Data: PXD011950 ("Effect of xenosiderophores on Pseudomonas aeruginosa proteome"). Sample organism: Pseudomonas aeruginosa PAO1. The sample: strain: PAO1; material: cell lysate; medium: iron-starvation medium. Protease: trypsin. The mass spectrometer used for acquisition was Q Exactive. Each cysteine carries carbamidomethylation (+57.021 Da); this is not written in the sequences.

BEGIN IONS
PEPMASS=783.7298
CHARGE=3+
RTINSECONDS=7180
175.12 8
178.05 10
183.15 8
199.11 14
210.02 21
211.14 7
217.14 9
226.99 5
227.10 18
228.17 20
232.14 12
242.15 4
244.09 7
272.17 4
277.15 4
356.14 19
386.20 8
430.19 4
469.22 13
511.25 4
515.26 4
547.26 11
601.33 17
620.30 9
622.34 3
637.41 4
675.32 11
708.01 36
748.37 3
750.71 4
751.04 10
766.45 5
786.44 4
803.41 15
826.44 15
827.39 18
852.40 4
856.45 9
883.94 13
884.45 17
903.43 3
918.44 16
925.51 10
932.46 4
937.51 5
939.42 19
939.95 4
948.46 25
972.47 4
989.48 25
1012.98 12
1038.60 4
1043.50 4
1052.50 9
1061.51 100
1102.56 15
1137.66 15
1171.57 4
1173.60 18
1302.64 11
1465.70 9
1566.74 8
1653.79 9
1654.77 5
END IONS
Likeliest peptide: VKPEELSTYEALADKQWEGR 0.99
PTMs: none; Elemental formula: C104H161N27O35; Calculated mass: 2348.1648 Da; Precursor error: +1.2 ppm; Share of listed intensity explained: 65%; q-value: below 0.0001; From protein: Probable binding protein component of ABC iron transporter PA5217 (PA5217, Q9HTX3); Order not fixed by the main ion series: W17-E18
Annotation:
  1061.51 y(18) 2+
  708.01 y(18) 3+
  989.48 y(8)
  948.46 y(16) 2+
  228.17 b(2)
  356.14 PEE internal
  227.10 PE internal
  1173.60 y(10)
  827.39 y(14) 2+
  884.45 y(15) 2+ iso1
  918.44 y(7)
  1102.56 y(9)
  803.41 y(6)
  199.11 PE-CO internal
  883.94 y(15) 2+
  1012.98 y(17) 2+
  232.14 y(2)
  1302.64 y(11)
  675.32 y(5)
  547.26 y(4)
  1465.70 y(12)
  1653.79 y(14)
  1052.50 y(18)-H2O 2+
  1566.74 y(13)
  175.12 y(1)
  211.14 b(2)-NH3
  515.26 b(9)-H2O 2+
  939.95 y(16)-NH3 2+
  750.71 y(19) 3+